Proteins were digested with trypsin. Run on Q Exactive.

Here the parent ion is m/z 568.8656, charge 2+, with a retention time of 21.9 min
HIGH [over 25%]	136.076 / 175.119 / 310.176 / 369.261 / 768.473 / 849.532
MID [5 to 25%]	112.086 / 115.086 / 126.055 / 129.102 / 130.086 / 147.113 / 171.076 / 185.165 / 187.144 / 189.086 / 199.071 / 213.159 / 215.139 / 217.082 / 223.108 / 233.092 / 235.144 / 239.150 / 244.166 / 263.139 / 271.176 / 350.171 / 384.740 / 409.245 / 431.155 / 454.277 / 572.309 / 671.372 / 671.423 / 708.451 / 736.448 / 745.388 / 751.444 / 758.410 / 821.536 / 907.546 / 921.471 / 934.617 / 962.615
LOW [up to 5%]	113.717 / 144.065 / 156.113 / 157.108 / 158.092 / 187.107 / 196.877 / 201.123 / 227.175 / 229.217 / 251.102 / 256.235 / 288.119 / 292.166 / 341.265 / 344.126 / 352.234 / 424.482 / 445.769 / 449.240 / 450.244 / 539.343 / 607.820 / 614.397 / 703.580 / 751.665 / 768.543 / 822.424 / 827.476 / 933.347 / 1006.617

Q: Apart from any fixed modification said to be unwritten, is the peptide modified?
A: No modification to report.

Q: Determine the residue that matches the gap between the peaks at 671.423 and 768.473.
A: The match is proline (P): gap 97.050, residue mass 97.053.

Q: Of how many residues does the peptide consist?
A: Residue count: 11.

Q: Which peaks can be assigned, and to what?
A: 175.119 is y1+ +R, 614.397 is y6+, 671.423 is y7+ +G, 768.473 is y8+ +P, 384.740 is y8++, 213.159 is b2+ +LV, 369.261 is b3+ +R, 736.448 is b8+, 849.532 is b9+ +L, 962.615 is b10+ +L, 157.108 is y1-H2O+, 158.092 is y1-NH3+, 271.176 is y2-NH3+, 751.444 is y8-NH3+, 907.546 is y9-NH3+, 454.277 is y9-NH3++, 1006.617 is y10-NH3+, 352.234 is b3-NH3+, 185.165 is a2+, 341.265 is a3+, 708.451 is a8+, 821.536 is a9+, 934.617 is a10+, 112.086 is imm R-NH3

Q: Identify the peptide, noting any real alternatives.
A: LVRPGGGVLLR (prob. 99%)

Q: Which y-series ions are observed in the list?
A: y1, y6, y7 and y8.

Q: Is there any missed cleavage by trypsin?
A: None.

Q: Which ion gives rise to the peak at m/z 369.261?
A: The ion observed at m/z 369.261 is b3+. It represents the first 3 residues (LVR), charge 1+.

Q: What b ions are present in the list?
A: b2, b3, b8, b9 and b10.